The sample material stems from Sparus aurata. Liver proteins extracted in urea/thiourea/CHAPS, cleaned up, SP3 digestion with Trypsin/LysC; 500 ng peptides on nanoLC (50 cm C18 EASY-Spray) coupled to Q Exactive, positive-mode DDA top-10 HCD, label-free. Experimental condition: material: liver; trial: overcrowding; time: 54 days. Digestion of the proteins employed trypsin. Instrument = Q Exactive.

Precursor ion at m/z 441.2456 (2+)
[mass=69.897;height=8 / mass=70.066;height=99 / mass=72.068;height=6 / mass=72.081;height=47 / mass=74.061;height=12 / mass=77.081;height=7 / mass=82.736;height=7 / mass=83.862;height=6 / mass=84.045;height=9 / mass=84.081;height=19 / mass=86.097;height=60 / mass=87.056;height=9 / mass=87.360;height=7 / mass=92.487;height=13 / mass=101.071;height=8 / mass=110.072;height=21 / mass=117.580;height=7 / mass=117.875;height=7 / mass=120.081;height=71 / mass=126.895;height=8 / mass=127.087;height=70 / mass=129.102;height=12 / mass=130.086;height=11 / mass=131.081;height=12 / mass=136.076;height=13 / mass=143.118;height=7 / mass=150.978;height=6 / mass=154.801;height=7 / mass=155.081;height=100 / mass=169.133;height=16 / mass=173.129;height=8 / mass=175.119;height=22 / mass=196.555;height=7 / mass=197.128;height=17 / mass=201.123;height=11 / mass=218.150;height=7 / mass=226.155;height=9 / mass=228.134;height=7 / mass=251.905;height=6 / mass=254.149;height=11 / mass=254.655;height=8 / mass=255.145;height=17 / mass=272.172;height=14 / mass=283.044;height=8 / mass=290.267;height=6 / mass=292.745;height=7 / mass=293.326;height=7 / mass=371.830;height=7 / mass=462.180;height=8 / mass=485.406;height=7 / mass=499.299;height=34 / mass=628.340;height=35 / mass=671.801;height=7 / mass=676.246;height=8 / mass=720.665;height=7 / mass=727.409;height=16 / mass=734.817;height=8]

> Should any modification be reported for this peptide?
No, none to report.

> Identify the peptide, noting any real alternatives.
* GPVEINPR [high, 99%]

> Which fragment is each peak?
b_2 = 155.081, imm P = 70.066, a_2 = 127.087, imm L/I = 86.097, imm V = 72.081, y_5 = 628.340, y_4 = 499.299, y_1 = 175.119, internal PV = 197.128, y_2-NH3 = 255.145, internal PV-CO = 169.133, y_6 = 727.409, y_2 = 272.172, b_3 = 254.149, imm N = 87.056, imm E-H2O = 84.045, a_3 = 226.155, internal IN = 228.134

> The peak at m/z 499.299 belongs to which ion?
That's y_4 at m/z 499.299, in other words the last 4 residues (INPR), charge 1+.